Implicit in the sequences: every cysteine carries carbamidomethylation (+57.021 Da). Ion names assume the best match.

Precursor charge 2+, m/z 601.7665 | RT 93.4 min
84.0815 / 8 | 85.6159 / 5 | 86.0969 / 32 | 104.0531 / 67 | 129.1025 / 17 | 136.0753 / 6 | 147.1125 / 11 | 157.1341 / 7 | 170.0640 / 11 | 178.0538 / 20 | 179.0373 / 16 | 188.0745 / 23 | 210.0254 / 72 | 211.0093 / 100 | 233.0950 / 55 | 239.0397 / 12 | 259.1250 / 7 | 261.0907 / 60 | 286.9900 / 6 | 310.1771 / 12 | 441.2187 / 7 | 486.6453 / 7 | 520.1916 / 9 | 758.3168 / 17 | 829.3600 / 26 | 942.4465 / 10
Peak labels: 147.1125 y1 +K; 310.1771 y2 +Y; 441.2187 y3 +M; 758.3168 y6 +ADM; 829.3600 y7 +A; 942.4465 y8 +I; 261.0907 b2 +ME; 129.1025 y1-H2O; 233.0950 a2; 84.0815 immonium K-NH3; 86.0969 immonium L/I; 104.0531 immonium M; 136.0753 immonium Y
Sequence: MEIAADMMYK (prob. 99%)
Mods: none | Chemical formula: C51H83N11O16S3 | Mass error: +0.3 ppm | Matched intensity: 53% | Cleavages seen: 6 of 9 | Organism: Chlamydomonas reinhardtii

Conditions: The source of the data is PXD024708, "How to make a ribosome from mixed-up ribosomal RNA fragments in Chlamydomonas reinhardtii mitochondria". Origin (species): Chlamydomonas reinhardtii. Protease used: trypsin. Which instrument? Q Exactive.